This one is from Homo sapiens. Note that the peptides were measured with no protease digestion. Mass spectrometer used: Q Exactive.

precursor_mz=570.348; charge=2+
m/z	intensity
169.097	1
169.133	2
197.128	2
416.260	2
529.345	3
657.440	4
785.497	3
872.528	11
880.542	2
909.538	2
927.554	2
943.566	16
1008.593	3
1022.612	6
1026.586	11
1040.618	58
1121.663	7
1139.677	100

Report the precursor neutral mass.
1138.681 Da, which is the difference m/z − 1.00728 multiplied by 2.

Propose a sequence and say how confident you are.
{"VPASQKLRQL": "very high, 99%"}

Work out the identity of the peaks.
1040.618 [y(9)]; 943.566 [y(8)]; 872.528 [y(7)]; 1022.612 [y(9)-H2O]; 657.440 [y(5)]; 785.497 [y(6)]; 529.345 [y(4)]; 1008.593 [b(9)]; 197.128 [b(2)]; 169.133 [a(2)]; 416.260 [y(3)]; 880.542 [b(8)]; 169.097 [int PA]

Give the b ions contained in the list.
b2, b8 and b9.

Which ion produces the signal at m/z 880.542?
The identity of the m/z 880.542 peak is b(8): the first 8 residues (VPASQKLR), charge 1+.

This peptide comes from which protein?
B-cell linker protein (BLNK, Q8WV28), residues 9 to 18.